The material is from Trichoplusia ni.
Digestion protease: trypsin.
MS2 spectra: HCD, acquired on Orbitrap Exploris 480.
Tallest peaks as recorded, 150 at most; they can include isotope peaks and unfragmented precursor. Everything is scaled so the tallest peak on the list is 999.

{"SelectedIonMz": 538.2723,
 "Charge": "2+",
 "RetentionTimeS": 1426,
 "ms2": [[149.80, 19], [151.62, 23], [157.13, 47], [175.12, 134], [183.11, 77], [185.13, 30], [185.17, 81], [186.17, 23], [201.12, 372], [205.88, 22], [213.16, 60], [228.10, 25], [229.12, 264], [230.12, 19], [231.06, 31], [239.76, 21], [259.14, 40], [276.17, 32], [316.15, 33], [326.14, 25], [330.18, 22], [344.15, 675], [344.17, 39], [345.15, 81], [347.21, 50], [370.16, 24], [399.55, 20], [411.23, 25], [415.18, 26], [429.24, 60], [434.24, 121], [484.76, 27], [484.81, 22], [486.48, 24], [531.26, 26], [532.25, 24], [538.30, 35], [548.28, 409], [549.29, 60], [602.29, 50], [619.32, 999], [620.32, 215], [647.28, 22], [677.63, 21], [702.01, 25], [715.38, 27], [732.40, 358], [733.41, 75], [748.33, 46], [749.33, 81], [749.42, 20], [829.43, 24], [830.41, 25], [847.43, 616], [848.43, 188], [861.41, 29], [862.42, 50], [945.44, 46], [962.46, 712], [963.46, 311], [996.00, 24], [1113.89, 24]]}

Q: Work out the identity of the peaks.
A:
y1 175.12
y2 276.17
y3 347.21
y4 434.24
y5 548.28
y6 619.32
y7 732.40
y8 847.43
y9 962.46
b2 229.12
b3 344.15
y2-NH3 259.14
y3-NH3 330.18
y5-NH3 531.26
y6-NH3 602.29
y7-NH3 715.38
y8-H2O 829.43
y8-NH3 830.41
y9-NH3 945.44
b3-H2O 326.14
a2 201.12
a3 316.15
internal IA-CO 157.13
internal IA 185.13
internal DD 231.06
internal DDIA 415.18
b3 iso1 345.15
y5 iso1 549.29
y6 iso1 620.32
y7 iso1 733.41
y8 iso1 848.43
y9 iso1 963.46

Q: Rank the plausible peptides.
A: {"IDDIANSATR": "99%"}

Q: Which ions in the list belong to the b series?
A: b2 and b3.

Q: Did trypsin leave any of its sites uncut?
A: None were missed.